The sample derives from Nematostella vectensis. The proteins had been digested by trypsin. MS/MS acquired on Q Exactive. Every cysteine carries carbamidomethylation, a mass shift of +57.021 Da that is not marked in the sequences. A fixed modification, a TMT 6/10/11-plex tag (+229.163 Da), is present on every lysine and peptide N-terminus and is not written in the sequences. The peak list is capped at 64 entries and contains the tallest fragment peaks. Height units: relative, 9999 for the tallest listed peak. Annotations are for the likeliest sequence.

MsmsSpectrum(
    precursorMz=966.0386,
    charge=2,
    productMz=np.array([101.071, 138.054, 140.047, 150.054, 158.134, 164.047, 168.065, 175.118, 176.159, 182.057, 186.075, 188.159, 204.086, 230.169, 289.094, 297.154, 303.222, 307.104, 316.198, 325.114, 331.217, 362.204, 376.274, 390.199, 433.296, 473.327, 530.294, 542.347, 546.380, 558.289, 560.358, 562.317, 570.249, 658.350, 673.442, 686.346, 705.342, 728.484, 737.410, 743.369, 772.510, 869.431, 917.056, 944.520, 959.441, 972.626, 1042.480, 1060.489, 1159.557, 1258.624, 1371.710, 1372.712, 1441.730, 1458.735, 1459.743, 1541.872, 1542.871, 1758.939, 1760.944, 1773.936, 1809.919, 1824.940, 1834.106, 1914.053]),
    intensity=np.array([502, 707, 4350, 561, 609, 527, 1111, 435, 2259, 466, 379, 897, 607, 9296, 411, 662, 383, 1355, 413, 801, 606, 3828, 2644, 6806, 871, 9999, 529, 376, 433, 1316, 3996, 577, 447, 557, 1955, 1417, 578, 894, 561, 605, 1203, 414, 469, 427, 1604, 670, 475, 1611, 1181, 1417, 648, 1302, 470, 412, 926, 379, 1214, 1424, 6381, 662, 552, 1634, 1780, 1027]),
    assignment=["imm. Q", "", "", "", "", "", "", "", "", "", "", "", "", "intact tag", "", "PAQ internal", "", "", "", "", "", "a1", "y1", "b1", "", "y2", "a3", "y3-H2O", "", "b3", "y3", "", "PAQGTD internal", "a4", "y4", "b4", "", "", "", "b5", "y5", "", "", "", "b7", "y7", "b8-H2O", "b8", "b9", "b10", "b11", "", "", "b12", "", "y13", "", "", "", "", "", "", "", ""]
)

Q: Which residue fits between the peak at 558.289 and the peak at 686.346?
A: The match is glutamine (Q): gap 128.057, residue mass 128.059.

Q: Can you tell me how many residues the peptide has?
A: Residue count: 14.

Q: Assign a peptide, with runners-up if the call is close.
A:
1. CPAQGTDTVVLSPK, 99%

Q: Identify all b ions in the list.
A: b1, b3, b4, b5, b7, b8, b9, b10, b11 and b12.

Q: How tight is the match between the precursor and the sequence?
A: Error +1.4 ppm vs. calculated m/z 966.0372.